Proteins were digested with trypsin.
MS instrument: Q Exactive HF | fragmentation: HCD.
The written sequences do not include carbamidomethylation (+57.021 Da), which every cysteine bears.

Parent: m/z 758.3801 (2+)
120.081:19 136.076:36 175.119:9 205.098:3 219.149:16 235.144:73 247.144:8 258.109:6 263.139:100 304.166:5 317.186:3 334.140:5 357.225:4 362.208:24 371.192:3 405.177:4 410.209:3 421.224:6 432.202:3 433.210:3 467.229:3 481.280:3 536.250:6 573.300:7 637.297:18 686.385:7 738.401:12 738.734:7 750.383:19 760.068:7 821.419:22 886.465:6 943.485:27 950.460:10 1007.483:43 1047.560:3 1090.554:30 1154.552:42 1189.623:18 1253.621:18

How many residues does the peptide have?
It has 13 residues.

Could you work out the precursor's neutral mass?
Multiplying (m/z − 1.00728) by 2 gives a neutral mass of 1514.746 Da.

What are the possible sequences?
YVVFGEALTDM[Oxidation]VR
How sure: 0.99

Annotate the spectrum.
immonium F (120.081); immonium Y (136.076); y1 (175.119); internal FG (205.098); internal VF-CO (219.149); a2 (235.144); internal VF (247.144); internal GEA (258.109); b2 (263.139); internal VFG (304.166); internal FGE (334.140); y3-CH4SO (357.225); b3 (362.208); internal GEAL (371.192); internal FGEA (405.177); y3 (421.224); internal VFGE (433.210); y4 (536.250); y5-CH4SO (573.300); y5 (637.297); y6-CH4SO (686.385); y6 (750.383); y7 (821.419); y8-CH4SO (886.465); y9-CH4SO (943.485); y8 (950.460); y9 (1007.483); y10-CH4SO (1090.554); y10 (1154.552); y11-CH4SO (1189.623); y11 (1253.621)